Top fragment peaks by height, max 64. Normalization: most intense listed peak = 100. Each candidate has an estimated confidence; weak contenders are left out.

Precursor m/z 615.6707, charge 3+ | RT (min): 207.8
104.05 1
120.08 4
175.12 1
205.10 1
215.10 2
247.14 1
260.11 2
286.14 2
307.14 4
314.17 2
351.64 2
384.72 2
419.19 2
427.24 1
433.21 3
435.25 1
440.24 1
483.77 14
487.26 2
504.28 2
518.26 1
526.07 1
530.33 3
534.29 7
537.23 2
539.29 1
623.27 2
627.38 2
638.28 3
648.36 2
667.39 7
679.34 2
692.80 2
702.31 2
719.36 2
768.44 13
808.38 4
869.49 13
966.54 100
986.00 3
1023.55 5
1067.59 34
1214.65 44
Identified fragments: 120.08 (imm F); 175.12 (y1); 205.10 (b2); 215.10 (int(DV)); 247.14 (int(VF)); 286.14 (int(GID)); 314.17 (int(DVV)); 384.72 (y6 2+); 433.21 (b4); 435.25 (y7 2+); 483.77 (y8 2+); 530.33 (y4); 534.29 (y9 2+); 648.36 (y11-H2O 2+); 667.39 (y5); 768.44 (y6); 869.49 (y7); 966.54 (y8); 1067.59 (y9); 1214.65 (y10)
Best match: FGIDVVFTPTTHEIIR
How sure: 0.99
Modified residues: none
Monoisotopic mass: 1843.9832 Da
Precursor error: +3.8 ppm
Share of listed intensity explained: 84%
Cleavages seen: 10 of 15
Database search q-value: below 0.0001
Organism: Toxoplasma gondii
Order taken from the database: F1-G2, I3-D4, E13-I15

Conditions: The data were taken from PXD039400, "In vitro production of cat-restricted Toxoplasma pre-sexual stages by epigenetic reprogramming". Species listed for the study: Homo sapiens and Toxoplasma gondii RH. Recorded for this sample: strain: RH AP2XII-1 mAID / AP2XI-2 mAID; material: infected human foreskin fibroblast cells; genotype: AP2XII-1 and AP2XI-2 conditional double knockdown (auxin-inducible degron); treatment: indole-3-acetic acid (AP2 depletion); time: 48 h; medium: DMEM with 10% fetal bovine serum. Protease for the digest: trypsin. The experiment used Q Exactive HF as its mass spectrometer.